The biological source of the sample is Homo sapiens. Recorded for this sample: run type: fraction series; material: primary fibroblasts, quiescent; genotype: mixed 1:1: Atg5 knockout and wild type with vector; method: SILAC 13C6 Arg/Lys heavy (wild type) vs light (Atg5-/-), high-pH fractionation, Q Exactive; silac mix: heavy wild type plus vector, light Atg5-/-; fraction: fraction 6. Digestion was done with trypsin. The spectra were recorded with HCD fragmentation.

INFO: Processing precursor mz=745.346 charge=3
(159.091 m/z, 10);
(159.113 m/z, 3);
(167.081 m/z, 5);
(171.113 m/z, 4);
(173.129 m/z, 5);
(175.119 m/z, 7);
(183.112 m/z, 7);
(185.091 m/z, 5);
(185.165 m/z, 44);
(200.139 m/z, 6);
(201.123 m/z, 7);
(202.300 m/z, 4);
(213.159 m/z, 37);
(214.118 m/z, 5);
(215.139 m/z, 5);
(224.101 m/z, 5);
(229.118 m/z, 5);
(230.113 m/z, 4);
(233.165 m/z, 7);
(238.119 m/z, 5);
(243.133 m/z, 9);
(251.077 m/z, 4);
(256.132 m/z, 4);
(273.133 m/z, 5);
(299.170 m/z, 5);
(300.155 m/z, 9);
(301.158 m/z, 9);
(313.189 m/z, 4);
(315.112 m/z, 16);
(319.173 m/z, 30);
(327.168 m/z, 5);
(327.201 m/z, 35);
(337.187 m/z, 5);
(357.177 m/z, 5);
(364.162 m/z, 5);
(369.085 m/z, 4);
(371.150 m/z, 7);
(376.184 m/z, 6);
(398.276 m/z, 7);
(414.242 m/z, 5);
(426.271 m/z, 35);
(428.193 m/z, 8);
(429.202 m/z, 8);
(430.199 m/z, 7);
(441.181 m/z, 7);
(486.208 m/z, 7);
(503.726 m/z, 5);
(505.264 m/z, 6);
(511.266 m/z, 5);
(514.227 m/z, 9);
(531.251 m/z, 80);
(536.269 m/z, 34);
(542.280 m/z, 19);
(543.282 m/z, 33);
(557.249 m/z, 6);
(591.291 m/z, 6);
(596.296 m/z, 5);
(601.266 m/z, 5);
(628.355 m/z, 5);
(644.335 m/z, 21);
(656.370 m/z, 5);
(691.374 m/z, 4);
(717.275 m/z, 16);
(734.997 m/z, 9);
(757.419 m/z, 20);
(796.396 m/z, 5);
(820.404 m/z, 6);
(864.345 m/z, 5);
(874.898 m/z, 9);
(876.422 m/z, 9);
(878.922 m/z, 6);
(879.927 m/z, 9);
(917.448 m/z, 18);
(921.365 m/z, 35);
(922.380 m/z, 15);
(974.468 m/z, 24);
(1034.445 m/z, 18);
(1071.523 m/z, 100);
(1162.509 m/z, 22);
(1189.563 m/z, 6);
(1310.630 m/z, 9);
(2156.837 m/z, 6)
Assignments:
171.113 → internal-GL
175.119 → y1
299.170 → internal-GLQ
301.158 → y3-H2O
315.112 → internal-PGC(+57.02)
319.173 → y3
428.193 → internal-PGC(+57.02)L
486.208 → b4
514.227 → y5-NH3
531.251 → y5
536.269 → y10^2
557.249 → b5
591.291 → y11-H2O^2
644.335 → y6
717.275 → b6
757.419 → y7
864.345 → b7
917.448 → y8
921.365 → b8
974.468 → y9
1034.445 → b9
1071.523 → y10
1162.509 → b10
Putative IDs:
  YNHAAC(+57.02)FGLQPGC(+57.02)LLPDGSR with an M+1 precursor [90%]
Chemical formula: C96H145N29O29S2 | Matched intensity: 49% | From protein: Neurolysin, mitochondrial (NLN, Q9BYT8) | Protein positions: 446-465 | Neutral mass: 2233.016 Da (M+1 peak)